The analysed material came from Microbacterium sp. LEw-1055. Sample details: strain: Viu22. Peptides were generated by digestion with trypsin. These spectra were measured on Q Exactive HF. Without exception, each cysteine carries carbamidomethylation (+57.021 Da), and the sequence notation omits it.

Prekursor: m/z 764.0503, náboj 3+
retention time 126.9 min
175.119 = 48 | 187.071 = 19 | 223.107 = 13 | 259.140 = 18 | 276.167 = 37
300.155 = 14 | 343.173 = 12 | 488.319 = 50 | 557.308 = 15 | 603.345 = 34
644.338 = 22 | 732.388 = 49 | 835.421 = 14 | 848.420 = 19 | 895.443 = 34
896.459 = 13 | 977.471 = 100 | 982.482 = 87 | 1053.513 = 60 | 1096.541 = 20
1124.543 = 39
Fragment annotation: 175.119 y1, 276.167 y2, 488.319 y4, 603.345 y5, 732.388 y6, 895.443 y7, 982.482 y8, 1053.513 y9, 343.173 b3, 557.308 b5, 644.338 b6, 848.420 b8, 977.471 b9, 1124.543 b10, 259.140 y2-NH3, 1096.541 a10, 187.071 internal-AD
Candidates, best first: {"RADTLSFGEFLASYEDLVTR": "99%"}
Theoretical neutral mass: 2289.1277 Da
Mass error: +0.6 ppm
Intensity explained: 92%
Bonds covered: 14 of 19